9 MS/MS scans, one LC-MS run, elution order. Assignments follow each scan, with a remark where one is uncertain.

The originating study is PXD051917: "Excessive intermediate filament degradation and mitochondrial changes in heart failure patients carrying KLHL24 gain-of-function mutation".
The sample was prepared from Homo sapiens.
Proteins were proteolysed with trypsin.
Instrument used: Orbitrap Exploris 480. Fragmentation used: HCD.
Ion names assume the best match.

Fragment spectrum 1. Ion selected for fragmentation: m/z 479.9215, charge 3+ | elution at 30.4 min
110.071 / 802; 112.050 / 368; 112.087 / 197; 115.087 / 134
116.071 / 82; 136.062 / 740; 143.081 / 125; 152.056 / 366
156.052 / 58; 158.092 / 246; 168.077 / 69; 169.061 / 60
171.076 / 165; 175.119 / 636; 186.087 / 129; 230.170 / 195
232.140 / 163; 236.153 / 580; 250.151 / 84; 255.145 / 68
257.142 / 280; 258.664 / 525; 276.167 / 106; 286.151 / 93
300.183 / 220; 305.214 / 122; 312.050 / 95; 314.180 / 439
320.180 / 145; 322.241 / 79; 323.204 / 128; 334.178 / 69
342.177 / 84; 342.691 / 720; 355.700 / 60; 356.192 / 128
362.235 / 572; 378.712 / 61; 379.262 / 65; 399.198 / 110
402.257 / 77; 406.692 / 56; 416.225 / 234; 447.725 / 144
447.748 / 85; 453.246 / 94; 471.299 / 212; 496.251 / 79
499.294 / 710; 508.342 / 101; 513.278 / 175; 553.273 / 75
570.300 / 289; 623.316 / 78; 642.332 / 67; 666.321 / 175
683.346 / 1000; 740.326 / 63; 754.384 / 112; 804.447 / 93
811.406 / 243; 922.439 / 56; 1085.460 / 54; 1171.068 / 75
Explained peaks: 175.12 -> y1, 416.23 -> y4, 513.28 -> y5, 257.14 -> y5²⁺, 570.30 -> y6, 683.35 -> y7, 342.18 -> y7²⁺, 754.38 -> y8, 811.41 -> y9, 362.24 -> b1, 499.29 -> b2, 250.15 -> b2²⁺, 314.18 -> b3²⁺, 342.69 -> b4²⁺, 158.09 -> y1-NH3, 286.15 -> y3-NH3, 399.20 -> y4-NH3, 496.25 -> y5-NH3, 553.27 -> y6-NH3, 666.32 -> y7-NH3, 922.44 -> y10-NH3, 334.18 -> b4-NH3²⁺, 623.32 -> b11-H2O²⁺, 471.30 -> a2, 143.08 -> int(P[Oxidation]G-CO), 171.08 -> int(P[Oxidation]G), 186.09 -> int(QG), 110.07 -> immonium H, 112.09 -> immonium R-NH3, 305.21 -> whole tag
Call: [TMTpro]-GHQGAP[Oxidation]GPP[Oxidation]GAR
Chance of being right: 75%

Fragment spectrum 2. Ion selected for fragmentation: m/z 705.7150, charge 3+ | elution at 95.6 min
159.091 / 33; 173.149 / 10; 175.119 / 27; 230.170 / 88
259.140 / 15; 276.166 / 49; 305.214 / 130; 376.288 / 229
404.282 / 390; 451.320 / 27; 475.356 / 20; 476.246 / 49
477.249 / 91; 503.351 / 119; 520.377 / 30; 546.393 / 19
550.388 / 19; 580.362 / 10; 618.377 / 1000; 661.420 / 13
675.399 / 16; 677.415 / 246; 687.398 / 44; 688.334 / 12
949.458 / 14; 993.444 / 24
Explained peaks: 451.32 -> y1, 580.36 -> y2, 949.46 -> b5, 661.42 -> y3-H2O, 159.09 -> immonium W, 305.21 -> whole tag
Call: [TMTpro]-AEWEEVTNTAVEK[TMTpro] isolated at M+1
Chance of being right: 70%

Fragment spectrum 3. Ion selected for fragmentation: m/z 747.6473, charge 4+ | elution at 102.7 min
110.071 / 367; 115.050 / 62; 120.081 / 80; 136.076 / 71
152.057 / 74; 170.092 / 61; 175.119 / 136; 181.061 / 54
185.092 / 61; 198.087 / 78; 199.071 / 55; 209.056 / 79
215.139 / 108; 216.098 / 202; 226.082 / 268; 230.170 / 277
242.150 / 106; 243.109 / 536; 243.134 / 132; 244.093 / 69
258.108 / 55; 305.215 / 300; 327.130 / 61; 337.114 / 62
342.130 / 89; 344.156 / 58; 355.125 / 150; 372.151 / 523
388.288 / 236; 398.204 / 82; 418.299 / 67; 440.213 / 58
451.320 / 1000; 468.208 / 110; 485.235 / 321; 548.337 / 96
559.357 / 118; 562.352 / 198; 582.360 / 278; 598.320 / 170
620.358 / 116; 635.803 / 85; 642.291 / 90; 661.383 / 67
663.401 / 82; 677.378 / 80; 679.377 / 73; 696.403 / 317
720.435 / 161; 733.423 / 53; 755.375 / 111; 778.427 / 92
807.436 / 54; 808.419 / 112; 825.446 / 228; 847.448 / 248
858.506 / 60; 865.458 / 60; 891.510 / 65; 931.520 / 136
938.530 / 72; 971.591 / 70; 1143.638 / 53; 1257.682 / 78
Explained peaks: 451.32 -> y1, 582.36 -> y2, 696.40 -> y3, 825.45 -> y4, 938.53 -> y5, 243.11 -> b2, 372.15 -> b3, 485.24 -> b4, 598.32 -> b5, 679.38 -> y3-NH3, 807.44 -> y4-H2O, 808.42 -> y4-NH3, 226.08 -> b2-NH3, 355.13 -> b3-NH3, 468.21 -> b4-NH3, 344.16 -> a3, 198.09 -> int(QS-H2O), 215.14 -> int(LT), 216.10 -> int(QS), 242.15 -> int(LQ), 243.13 -> int(EL), 244.09 -> int(EN), 258.11 -> int(QE), 548.34 -> int(K[TMTpro]D), 562.35 -> int(EK[TMTpro]), 663.40 -> int(TEK[TMTpro]), 677.38 -> int(EK[TMTpro]D), 778.43 -> int(TEK[TMTpro]D), 305.22 -> whole tag
Call: NQELLQSQLTEK[TMTpro]DSMIENMK[TMTpro]
Chance of being right: 90%
Mods: a TMTpro tag on K12 and a TMTpro tag on K20
Formula: C114[13C]14H217N29[15N]4O43S2
Intensity explained: 62%

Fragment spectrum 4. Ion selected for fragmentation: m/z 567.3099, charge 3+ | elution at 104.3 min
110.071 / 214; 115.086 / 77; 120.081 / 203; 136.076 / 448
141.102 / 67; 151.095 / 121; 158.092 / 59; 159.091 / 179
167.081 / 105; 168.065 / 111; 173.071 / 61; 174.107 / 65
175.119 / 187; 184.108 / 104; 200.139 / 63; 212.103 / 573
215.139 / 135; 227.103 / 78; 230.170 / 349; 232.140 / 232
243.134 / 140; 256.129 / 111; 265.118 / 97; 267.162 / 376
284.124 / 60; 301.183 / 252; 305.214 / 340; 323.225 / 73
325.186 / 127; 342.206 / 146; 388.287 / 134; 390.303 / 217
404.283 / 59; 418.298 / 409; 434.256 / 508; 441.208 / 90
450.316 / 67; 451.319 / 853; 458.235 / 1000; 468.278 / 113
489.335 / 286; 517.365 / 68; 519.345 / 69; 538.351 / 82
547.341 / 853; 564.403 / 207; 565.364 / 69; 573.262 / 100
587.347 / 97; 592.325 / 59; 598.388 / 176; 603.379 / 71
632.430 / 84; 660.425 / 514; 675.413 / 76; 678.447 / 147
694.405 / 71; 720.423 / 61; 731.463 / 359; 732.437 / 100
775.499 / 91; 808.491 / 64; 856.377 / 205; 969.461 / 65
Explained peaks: 175.12 -> y1, 232.14 -> y2, 458.24 -> y4, 573.26 -> y5, 856.38 -> y8, 969.46 -> y9, 434.26 -> b1, 547.34 -> b2, 660.43 -> b3, 731.46 -> b4, 158.09 -> y1-NH3, 441.21 -> y4-NH3, 519.35 -> a2, 632.43 -> a3, 284.12 -> int(DS[Dehydrated]V), 305.21 -> whole tag
Call: [TMTpro]-ELLALDS[Dehydrated]VDPEGR
Chance of being right: 45%
Could also be: [TMTpro]-ELLALD[Dehydrated]SVDPEGR (prob. 40%)

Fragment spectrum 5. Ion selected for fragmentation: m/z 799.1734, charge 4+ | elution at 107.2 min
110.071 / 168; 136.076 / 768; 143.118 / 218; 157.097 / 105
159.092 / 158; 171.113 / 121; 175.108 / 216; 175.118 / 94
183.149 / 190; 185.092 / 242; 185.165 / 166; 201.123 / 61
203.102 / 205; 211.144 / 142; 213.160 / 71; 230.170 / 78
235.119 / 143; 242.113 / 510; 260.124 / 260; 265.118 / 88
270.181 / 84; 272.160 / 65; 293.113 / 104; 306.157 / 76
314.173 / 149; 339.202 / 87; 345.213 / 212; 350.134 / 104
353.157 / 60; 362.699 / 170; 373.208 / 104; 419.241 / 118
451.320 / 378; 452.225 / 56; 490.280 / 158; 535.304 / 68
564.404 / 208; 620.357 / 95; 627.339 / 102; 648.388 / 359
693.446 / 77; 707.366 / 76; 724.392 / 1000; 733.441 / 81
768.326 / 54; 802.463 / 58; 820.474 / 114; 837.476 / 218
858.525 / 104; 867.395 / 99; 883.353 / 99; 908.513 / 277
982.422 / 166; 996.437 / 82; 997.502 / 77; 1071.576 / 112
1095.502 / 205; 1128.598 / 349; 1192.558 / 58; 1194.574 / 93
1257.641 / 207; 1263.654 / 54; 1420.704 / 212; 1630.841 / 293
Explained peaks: 451.32 -> y1, 564.40 -> y2, 693.45 -> y3, 620.36 -> b3, 733.44 -> b4, 820.47 -> b5, 1263.65 -> b8, 997.50 -> b15²⁺, 802.46 -> b5-H2O, 270.18 -> int(GVI), 110.07 -> immonium H, 136.08 -> immonium Y, 159.09 -> immonium W
Call: [TMTpro]-SVELSWQEPEHPNGVITEYEIK[TMTpro] isolated at M+1
Chance of being right: 90%
Mods: a TMTpro tag on the N-terminus and a TMTpro tag on K22
Formula: C132[13C]14H224N30[15N]4O45
Intensity explained: 21%

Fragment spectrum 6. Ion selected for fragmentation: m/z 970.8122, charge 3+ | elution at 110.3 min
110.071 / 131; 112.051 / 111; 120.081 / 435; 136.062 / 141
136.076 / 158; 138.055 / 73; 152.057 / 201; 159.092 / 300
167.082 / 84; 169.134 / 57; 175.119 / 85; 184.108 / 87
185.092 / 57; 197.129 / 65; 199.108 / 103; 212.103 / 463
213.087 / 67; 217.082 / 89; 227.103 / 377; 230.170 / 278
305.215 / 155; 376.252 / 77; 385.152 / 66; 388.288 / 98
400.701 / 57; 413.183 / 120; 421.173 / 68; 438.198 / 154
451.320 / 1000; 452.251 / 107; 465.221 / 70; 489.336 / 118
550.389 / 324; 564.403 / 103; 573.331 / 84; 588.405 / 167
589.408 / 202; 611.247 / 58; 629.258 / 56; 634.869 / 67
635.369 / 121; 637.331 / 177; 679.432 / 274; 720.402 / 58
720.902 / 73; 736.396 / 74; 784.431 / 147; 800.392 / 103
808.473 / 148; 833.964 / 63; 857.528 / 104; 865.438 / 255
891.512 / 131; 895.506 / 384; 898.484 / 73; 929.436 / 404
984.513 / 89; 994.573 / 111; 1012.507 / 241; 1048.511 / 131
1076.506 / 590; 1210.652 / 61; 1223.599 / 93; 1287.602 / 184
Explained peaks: 451.32 -> y1, 550.39 -> y2, 679.43 -> y3, 808.47 -> y4, 895.51 -> y5, 994.57 -> y6, 1210.65 -> y8, 452.25 -> b1, 637.33 -> b3, 800.39 -> b4, 929.44 -> b5, 1076.51 -> b6, 1287.60 -> b8, 573.33 -> b3-CH4SO, 736.40 -> b4-CH4SO, 865.44 -> b5-CH4SO, 1012.51 -> b6-CH4SO, 1223.60 -> b8-CH4SO, 1048.51 -> a6, 184.11 -> int(PN-CO), 199.11 -> int(PE-CO), 212.10 -> int(PN), 217.08 -> int(SE), 227.10 -> int(PE), 413.18 -> int(PEW), 421.17 -> int(QYE), 438.20 -> int(PNPE), 629.26 -> int(PEWSE), 120.08 -> immonium F, 136.08 -> immonium Y, 159.09 -> immonium W, 305.22 -> whole tag
Call: [TMTpro]-M[Oxidation]GQYEFPNPEWSEVSEEVK[TMTpro] isolated at M+1
Chance of being right: 99%
Mods: a TMTpro tag on the N-terminus, oxidation on M1 and a TMTpro tag on K19
Formula: C118[13C]14H195N25[15N]4O42S
Intensity explained: 69%

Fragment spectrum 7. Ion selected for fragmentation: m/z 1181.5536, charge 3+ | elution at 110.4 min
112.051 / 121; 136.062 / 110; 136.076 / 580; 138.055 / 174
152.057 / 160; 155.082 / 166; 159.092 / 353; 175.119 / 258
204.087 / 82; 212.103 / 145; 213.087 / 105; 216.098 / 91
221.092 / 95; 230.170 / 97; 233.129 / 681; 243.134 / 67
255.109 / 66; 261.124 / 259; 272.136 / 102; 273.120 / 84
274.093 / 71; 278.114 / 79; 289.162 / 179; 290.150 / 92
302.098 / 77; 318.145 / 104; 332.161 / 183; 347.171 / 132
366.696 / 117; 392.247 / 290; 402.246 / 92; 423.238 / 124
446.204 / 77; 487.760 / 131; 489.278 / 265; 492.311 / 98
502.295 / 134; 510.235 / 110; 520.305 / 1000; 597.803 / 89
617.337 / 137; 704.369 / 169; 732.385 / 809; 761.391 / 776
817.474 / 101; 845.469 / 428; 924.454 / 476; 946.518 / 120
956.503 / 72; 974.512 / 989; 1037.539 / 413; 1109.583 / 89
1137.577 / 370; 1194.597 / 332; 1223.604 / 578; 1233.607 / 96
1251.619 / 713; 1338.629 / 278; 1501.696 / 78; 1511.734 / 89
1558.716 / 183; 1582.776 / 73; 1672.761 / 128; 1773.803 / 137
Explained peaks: 175.12 -> y1, 289.16 -> y2, 402.25 -> y3, 489.28 -> y4, 617.34 -> y5, 704.37 -> y6, 761.39 -> y7, 924.45 -> y8, 1037.54 -> y9, 1223.60 -> y11, 1338.63 -> y12, 1501.70 -> y13, 1558.72 -> y14, 1672.76 -> y15, 1773.80 -> y16, 392.25 -> b1, 520.31 -> b2, 732.39 -> b4, 845.47 -> b5, 974.51 -> b6, 1137.58 -> b7, 1194.60 -> b8, 1251.62 -> b9, 1511.73 -> b11, 1582.78 -> b12, 272.14 -> y2-NH3, 502.30 -> b2-H2O, 956.50 -> b6-H2O, 1233.61 -> b9-H2O, 492.31 -> a2, 817.47 -> a5, 946.52 -> a6, 1109.58 -> a7, 155.08 -> int(GP), 212.10 -> int(GGP), 213.09 -> int(PD), 216.10 -> int(TN), 221.09 -> int(YG), 233.13 -> int(PY-CO), 243.13 -> int(LE), 255.11 -> int(TNG-H2O), 261.12 -> int(PY), 273.12 -> int(TNG), 278.11 -> int(YGG), 302.10 -> int(DGE), 318.15 -> int(GPY), 332.16 -> int(PYA), 136.08 -> immonium Y, 159.09 -> immonium W
Call: [TMTpro]-SQPDLEYGGPYAWTNGYDGELYGSQSLNR isolated at M+1
Chance of being right: 99%
Mods: a TMTpro tag on the N-terminus
Formula: C151[13C]7H226N38[15N]2O53
Intensity explained: 89%

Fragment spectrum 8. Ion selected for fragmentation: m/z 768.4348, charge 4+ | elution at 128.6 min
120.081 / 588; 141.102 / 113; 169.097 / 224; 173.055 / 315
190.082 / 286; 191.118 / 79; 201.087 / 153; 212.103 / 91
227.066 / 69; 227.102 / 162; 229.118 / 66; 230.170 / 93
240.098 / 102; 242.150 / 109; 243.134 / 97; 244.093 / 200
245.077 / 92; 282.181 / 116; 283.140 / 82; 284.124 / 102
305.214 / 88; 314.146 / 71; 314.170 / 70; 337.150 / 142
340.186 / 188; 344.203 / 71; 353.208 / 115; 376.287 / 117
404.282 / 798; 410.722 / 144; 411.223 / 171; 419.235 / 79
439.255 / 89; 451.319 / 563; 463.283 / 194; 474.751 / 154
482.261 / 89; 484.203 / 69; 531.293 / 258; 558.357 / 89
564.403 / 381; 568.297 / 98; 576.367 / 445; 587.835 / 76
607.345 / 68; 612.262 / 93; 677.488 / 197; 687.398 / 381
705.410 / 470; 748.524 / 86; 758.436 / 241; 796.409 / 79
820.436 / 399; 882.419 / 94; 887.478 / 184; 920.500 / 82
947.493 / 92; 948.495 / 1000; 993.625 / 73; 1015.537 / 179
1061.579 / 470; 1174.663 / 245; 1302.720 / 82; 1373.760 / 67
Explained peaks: 451.32 -> y1, 564.40 -> y2, 677.49 -> y3, 748.52 -> y4, 993.63 -> y7, 404.28 -> b1, 558.36 -> b3, 687.40 -> b4, 758.44 -> b5, 887.48 -> b6, 1015.54 -> b7, 376.29 -> a1, 284.12 -> int(PGE), 340.19 -> int(PEL), 411.22 -> int(APEL), 439.26 -> int(PELV), 484.20 -> int(PGEAE), 568.30 -> int(PELVE), 607.35 -> int(PAPELV), 612.26 -> int(PGEAEQ), 305.21 -> whole tag
Call: [TMTpro]-VPGEAEQPAPELVEVEVGSTALLK[TMTpro]
Chance of being right: 90%
Mods: a TMTpro tag on the N-terminus and a TMTpro tag on K24
Formula: C125[13C]14H230N28[15N]4O44
Intensity explained: 35%

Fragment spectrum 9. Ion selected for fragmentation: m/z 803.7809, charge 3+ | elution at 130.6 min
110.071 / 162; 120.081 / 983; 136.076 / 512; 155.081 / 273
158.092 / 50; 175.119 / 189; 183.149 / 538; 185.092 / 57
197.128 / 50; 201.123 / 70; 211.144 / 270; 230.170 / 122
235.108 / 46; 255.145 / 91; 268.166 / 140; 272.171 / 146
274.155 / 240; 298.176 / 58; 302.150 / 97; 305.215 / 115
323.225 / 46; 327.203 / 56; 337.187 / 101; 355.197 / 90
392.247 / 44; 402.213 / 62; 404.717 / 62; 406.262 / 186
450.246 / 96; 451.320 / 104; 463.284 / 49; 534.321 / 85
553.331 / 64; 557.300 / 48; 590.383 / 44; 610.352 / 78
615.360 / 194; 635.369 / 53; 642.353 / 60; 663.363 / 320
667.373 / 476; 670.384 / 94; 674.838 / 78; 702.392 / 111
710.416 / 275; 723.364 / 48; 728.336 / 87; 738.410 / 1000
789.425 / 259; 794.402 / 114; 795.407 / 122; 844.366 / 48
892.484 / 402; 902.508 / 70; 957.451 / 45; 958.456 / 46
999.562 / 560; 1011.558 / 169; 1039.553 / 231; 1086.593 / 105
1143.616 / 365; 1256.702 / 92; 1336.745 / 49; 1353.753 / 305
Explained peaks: 175.12 -> y1, 272.17 -> y2, 392.25 -> b1, 642.35 -> b3, 789.43 -> b4, 1143.62 -> b7, 1353.75 -> b9, 1011.56 -> b15²⁺, 158.09 -> y1-NH3, 255.15 -> y2-NH3, 702.39 -> y12-H2O²⁺, 1336.75 -> b9-NH3, 120.08 -> immonium F, 136.08 -> immonium Y, 305.22 -> whole tag
Call: [TMTpro]-SYSFPTRPIPRLSQSDPR isolated at M+1
Chance of being right: 65%